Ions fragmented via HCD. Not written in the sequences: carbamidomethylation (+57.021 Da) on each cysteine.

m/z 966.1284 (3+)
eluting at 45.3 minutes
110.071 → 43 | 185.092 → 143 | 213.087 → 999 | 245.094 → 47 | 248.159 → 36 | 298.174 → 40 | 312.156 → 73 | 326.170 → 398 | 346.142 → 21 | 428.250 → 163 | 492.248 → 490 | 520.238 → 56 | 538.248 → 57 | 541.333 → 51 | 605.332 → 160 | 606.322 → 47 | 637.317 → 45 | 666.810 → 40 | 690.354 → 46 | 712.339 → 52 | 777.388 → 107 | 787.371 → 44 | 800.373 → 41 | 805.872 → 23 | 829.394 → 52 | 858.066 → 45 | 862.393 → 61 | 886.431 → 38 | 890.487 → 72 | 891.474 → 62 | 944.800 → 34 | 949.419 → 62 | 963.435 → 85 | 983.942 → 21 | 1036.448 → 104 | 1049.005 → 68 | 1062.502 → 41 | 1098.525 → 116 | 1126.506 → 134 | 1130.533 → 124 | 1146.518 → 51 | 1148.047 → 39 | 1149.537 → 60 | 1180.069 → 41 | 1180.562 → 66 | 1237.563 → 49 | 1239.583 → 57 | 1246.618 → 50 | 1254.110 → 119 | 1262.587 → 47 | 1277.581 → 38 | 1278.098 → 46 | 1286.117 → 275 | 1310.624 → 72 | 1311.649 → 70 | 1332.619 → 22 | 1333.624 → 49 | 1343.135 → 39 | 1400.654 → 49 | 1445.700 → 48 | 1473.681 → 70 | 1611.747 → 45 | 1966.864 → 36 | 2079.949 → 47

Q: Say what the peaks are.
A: 248.159 (y2 +TK), 492.248 (y4 +PM[Oxidation]), 605.332 (y5 +I), 963.435 (y8 +NED), 1126.506 (y9 +Y), 1239.583 (y10 +I), 1310.624 (y11 +A), 1473.681 (y12 +Y), 805.872 (y13++ +H), 1049.005 (y18++), 1130.533 (y19++ +Y), 1180.069 (y20++ +V), 1237.563 (y21++ +D), 1286.117 (y22++ +P), 213.087 (b2 +PD), 326.170 (b3 +L), 538.248 (b5 +PD), 637.317 (b6 +V), 800.373 (b7 +Y), 712.339 (b13++), 829.394 (b15++ +YA), 1146.518 (b20++), 428.250 (y4-CH4SO), 541.333 (y5-CH4SO), 1062.502 (y9-CH4SO), 2079.949 (y18-NH3), 1098.525 (y19-CH4SO++), 1254.110 (y22-CH4SO++), 1277.581 (y22-NH3++), 1333.624 (y23-H2O++), 520.238 (b5-H2O), 185.092 (a2), 298.174 (a3), 245.094 (internal PM[Oxidation]), 312.156 (internal PDV), 346.142 (internal PM[Oxidation]T), 110.071 (H immonium), 1180.562 (y20++ isotope)

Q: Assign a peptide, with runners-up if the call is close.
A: PDLPDVYGNTTLHYAIYNEDIPM[Oxidation]TK (99%)

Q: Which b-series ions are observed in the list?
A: b2, b3, b5, b6, b7, b13, b15 and b20.

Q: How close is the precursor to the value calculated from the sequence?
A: Calculation gives m/z 966.1285, hence an error of -0.1 ppm.

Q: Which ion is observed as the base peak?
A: The signal at m/z 213.087 corresponds to b2, namely the first 2 residues (PD), charge 1+.

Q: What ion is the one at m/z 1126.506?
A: The peak at m/z 1126.506 comes from y9, that is, the last 9 residues (YNEDIPMTK), charge 1+.